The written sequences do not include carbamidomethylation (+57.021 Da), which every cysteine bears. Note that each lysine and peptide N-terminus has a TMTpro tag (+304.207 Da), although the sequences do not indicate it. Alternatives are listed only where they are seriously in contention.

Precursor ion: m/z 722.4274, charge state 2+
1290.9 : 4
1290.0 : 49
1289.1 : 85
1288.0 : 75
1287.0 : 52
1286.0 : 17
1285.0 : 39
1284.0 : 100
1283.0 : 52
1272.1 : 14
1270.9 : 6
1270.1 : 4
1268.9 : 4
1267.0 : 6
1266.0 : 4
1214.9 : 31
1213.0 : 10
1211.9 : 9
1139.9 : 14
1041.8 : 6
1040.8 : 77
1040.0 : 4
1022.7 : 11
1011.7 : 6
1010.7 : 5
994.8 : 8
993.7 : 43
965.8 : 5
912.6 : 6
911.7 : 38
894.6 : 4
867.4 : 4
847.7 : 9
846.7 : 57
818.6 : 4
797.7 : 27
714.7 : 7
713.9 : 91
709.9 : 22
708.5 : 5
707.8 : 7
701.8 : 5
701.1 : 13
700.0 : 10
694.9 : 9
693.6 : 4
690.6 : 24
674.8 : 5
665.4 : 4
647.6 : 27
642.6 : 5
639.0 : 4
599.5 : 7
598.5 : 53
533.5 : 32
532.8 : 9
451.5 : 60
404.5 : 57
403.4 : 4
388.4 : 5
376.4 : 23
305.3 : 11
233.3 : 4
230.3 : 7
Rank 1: VENAQFK
Posterior probability: 95%
Theoretical neutral mass: 1442.8379 Da | Precursor mass error: +1.7 ppm | Share of listed intensity explained: 41% | Bonds covered: 5 of 6 | Protein: Protein TASOR (TASOR, Q9UK61) | Location: 833-839 | Taxon: Homo sapiens | Precursor neutral mass: 1442.840 Da | Order not fixed by the main ion series: A4-Q5
Fragment matches: 376.4 = a1; 404.5 = b1; 451.5 = y1; 533.5 = b2; 598.5 = y2; 599.5 = y2 13C; 647.6 = b3; 690.6 = a4; 797.7 = y4; 818.6 = a5; 846.7 = b5; 847.7 = b5 13C; 894.6 = y5-NH3; 911.7 = y5; 912.6 = y5 13C; 965.8 = a6; 993.7 = b6; 994.8 = b6 13C; 1022.7 = y6-H2O; 1040.8 = y6; 1041.8 = y6 13C

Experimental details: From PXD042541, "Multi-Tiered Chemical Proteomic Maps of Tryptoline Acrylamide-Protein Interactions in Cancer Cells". The sample under study is from Homo sapiens. Conditions of this sample: strain: Ramos; material: cells. The digestion used trypsin. Peptides were fragmented with CID. Fragment m/z values are accurate only to about 0.5.